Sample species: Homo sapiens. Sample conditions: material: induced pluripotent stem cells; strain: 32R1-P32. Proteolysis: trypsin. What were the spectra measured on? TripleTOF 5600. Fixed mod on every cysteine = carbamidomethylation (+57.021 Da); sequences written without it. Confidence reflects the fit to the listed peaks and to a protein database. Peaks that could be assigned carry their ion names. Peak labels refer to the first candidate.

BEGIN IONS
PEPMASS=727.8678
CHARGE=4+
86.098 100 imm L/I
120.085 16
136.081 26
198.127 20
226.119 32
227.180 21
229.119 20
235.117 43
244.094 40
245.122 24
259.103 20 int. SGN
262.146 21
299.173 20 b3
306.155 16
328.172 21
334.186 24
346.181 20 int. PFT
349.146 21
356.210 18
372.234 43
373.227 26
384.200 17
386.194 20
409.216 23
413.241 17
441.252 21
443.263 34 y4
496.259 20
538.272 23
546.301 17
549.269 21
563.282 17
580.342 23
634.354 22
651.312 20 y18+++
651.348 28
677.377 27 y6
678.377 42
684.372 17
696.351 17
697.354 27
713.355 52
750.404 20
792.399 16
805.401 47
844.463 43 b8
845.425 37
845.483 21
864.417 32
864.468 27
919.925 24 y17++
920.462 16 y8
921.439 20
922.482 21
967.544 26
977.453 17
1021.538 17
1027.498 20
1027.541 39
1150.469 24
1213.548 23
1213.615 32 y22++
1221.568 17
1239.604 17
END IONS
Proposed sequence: QVASPFTLIIDDPSGNSFVENPHAPQK
Estimated probability: 0.90
Lower-ranked matches: none
Mods: none
Precursor mass error: +0.6 ppm
Matched intensity: 22%
Protein: Zinc finger protein ZPR1 (ZPR1, O75312)
Residues: 187-213
Taxon: Homo sapiens